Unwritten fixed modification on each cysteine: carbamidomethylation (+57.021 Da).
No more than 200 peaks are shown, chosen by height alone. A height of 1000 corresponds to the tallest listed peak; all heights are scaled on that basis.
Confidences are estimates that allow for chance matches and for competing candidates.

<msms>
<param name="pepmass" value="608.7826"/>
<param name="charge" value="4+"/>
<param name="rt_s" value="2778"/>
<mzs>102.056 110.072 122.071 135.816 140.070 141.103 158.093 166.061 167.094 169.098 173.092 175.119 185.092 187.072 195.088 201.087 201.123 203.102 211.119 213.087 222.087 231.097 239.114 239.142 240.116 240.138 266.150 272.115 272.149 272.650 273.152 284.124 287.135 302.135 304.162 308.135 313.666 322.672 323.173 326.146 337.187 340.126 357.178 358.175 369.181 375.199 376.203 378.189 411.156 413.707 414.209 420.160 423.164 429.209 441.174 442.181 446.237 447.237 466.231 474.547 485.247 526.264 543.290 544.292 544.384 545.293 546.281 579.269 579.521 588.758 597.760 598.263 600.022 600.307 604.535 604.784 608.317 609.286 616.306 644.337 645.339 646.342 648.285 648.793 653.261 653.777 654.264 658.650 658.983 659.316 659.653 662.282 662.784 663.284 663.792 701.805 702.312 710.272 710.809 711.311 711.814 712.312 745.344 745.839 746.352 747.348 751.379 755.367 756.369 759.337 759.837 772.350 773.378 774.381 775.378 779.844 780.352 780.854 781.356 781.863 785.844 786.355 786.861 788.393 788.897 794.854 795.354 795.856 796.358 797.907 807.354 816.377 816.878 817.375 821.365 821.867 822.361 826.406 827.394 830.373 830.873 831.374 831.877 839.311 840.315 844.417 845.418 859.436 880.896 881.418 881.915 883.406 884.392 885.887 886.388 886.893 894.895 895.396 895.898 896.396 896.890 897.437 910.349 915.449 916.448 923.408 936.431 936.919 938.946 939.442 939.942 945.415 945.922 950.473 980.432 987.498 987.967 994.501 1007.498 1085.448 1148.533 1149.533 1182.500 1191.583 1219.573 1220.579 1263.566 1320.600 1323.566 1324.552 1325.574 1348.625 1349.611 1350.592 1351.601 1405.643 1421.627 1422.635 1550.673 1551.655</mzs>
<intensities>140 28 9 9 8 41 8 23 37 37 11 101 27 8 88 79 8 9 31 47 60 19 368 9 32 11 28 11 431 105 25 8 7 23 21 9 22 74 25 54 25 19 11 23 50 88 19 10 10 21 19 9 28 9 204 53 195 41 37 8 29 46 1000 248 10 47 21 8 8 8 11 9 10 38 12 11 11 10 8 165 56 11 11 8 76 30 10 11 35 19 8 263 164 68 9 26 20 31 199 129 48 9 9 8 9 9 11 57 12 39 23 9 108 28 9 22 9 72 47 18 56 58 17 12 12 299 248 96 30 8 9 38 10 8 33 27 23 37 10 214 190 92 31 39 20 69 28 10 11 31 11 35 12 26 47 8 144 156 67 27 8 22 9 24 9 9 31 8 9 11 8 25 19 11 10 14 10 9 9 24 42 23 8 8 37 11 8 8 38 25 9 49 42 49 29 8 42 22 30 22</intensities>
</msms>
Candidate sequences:
1. THSDPDGEAQREPPAAETPAAER: 0.99
Elemental formula: C99H154N32O40; Error: +0.5 ppm; Share of listed intensity explained: 81%
Ions assigned:
m/z 102.056: imm. E
m/z 110.072: imm. H
m/z 141.103: internal PA-CO
m/z 158.093: y1-NH3
m/z 169.098: internal PA
m/z 173.092: internal EA-CO
m/z 175.119: y1
m/z 185.092: internal DP-CO
m/z 187.072: internal GE
m/z 201.087: internal EA
m/z 203.102: internal ET-CO
m/z 211.119: a2
m/z 213.087: internal DP
m/z 231.097: internal ET
m/z 239.114: b2
m/z 240.116: b2 M+1
m/z 266.150: internal PPA
m/z 272.149: y5++
m/z 272.650: y5++ M+1
m/z 273.152: y5++ M+2
m/z 284.124: internal AET-H2O
m/z 287.135: y2-NH3
m/z 302.135: internal AET
m/z 304.162: y2
m/z 308.135: b3-H2O
m/z 313.666: y6-H2O++
m/z 322.672: y6++
m/z 323.173: y6++ M+1
m/z 326.146: b3
m/z 337.187: internal PPAA
m/z 340.126: internal HSD
m/z 358.175: y3-NH3
m/z 375.199: y3
m/z 376.203: y3 M+1
m/z 378.189: y7-H2O++
m/z 411.156: b8-H2O++
m/z 413.707: y8-H2O++
m/z 414.209: internal QRE
m/z 420.160: b8++
m/z 423.164: b4-H2O
m/z 429.209: y4-NH3
m/z 441.174: b4
m/z 442.181: b4 M+1
m/z 446.237: y4
m/z 447.237: y4 M+1
m/z 466.231: internal PPAAE
m/z 485.247: internal EAQR
m/z 526.264: y5-NH3
m/z 543.290: y5
m/z 544.292: y5 M+1
m/z 545.293: y5 M+2
m/z 546.281: y11-H2O++
m/z 588.758: b11-H2O++
m/z 597.760: b11++
m/z 598.263: b11++ M+1
m/z 644.337: y6
m/z 645.339: y6 M+1
m/z 646.342: y6 M+2
m/z 662.282: b12++
m/z 662.784: b12++ M+1
m/z 663.284: b12++ M+2
m/z 701.805: b13-H2O++
m/z 702.312: b13-H2O++ M+1
m/z 710.272: b7
m/z 710.809: b13++
m/z 711.311: b13++ M+1
m/z 711.814: b13++ M+2
m/z 712.312: b13++ M+3
m/z 755.367: y7-H2O
m/z 756.369: y7-H2O M+1
m/z 759.337: b14++
m/z 759.837: b14++ M+1
m/z 773.378: y7
m/z 774.381: y7 M+1
m/z 775.378: y7 M+2
m/z 785.844: b15-H2O++
m/z 788.393: y15-H2O++
m/z 788.897: y15-H2O++ M+1
m/z 794.854: b15++
m/z 795.354: b15++ M+1
m/z 795.856: b15++ M+2
m/z 796.358: b15++ M+3
m/z 821.365: b16-H2O++
m/z 821.867: b16-H2O++ M+1
m/z 826.406: y8-H2O
m/z 827.394: y8-NH3
m/z 830.373: b16++
m/z 830.873: b16++ M+1
m/z 831.374: b16++ M+2
m/z 831.877: b16++ M+3
m/z 839.311: b8
m/z 840.315: b8 M+1
m/z 844.417: y8
m/z 845.418: y8 M+1
m/z 885.887: b17-H2O++
m/z 886.388: b17-NH3++
m/z 886.893: b17-NH3++ M+1
m/z 894.895: b17++
m/z 895.396: b17++ M+1
m/z 895.898: b17++ M+2
m/z 896.396: b17++ M+3
m/z 897.437: y9-H2O
m/z 910.349: b9
m/z 915.449: y9
m/z 916.448: y9 M+1
m/z 938.946: y18-H2O++
m/z 939.442: y18-NH3++
m/z 939.942: y18-NH3++ M+1
m/z 945.415: b18++
m/z 945.922: b18++ M+1
m/z 987.967: y19-NH3++
m/z 994.501: y10-H2O
m/z 1323.566: b12

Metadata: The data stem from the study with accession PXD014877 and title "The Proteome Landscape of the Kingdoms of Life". enzyme=trypsin. Tandem mass spectra were obtained on Q Exactive by means of HCD fragmentation.